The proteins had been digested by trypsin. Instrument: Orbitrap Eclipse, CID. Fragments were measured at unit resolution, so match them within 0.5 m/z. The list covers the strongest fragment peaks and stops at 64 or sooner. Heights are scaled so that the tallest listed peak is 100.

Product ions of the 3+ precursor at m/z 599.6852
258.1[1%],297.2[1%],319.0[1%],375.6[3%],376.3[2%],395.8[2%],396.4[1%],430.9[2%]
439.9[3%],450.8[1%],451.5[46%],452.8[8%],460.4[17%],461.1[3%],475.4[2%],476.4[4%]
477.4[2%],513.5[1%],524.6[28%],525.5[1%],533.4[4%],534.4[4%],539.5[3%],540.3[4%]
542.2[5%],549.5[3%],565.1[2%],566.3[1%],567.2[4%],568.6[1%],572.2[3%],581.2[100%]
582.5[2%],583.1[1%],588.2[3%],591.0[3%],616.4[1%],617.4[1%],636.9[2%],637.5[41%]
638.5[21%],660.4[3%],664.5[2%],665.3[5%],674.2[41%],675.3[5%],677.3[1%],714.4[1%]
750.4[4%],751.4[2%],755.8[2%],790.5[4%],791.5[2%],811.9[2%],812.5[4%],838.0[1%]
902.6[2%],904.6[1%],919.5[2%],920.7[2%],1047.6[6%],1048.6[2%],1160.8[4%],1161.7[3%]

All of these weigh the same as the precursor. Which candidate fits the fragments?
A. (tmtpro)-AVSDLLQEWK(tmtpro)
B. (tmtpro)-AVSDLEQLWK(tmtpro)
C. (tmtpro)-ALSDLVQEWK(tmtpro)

B, sequence (tmtpro)-AVSDLEQLWK(tmtpro).

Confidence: 0.99
Peak annotations: 581.2 -> b8++ | 451.5 -> y1 or b6-H2O++ | 674.2 -> b9++ | 637.5 -> y2 | 524.6 -> b7++ | 638.5 -> y2 isotope | 460.4 -> b6++ | 1047.6 -> b7 | 534.4 -> a3 | 790.5 -> b5 | 1160.8 -> b8 | 1161.7 -> b8 isotope | 439.9 -> y4++ | 919.5 -> b6 | 395.8 -> b5++ | 376.3 -> b1 | 475.4 -> b2 | 791.5 -> b5 isotope | 920.7 -> b6 isotope | 1048.6 -> b7 isotope